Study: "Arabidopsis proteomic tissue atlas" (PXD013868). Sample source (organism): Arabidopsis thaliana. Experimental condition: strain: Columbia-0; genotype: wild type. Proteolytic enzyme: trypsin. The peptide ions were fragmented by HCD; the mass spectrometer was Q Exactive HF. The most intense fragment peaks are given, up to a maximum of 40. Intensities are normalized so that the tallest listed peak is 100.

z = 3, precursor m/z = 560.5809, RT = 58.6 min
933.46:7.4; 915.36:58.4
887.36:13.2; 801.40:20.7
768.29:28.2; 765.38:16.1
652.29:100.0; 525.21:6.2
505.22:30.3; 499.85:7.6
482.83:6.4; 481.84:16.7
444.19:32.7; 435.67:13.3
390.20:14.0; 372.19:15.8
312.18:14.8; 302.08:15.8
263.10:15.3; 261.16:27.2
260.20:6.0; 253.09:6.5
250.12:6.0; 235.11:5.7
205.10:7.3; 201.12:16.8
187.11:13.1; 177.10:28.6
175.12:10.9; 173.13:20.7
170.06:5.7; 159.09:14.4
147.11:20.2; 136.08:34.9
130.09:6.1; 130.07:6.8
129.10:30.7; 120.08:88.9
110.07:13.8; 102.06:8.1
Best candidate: SGENHENFIFDENK
Assignment confidence: 0.99
PTMs: none
Theoretical neutral mass: 1678.7223 Da
Mass error: -0.9 ppm
Cleavages seen: 8 of 13
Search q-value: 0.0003
Neutral mass: 1678.721 Da
Stretches of unproven order: S1-H5, E6-N7
Peak assignments: imm. E 102.06; imm. H 110.07; imm. F 120.08; y1-18 129.10; y1-17 130.09; y1 147.11; y2 261.16; b5^2+ 263.10; y3-18 372.19; y3 390.20; y4 505.22; b5 525.21; y5 652.29; y6 765.38; b7 768.29; a8 887.36; b8 915.36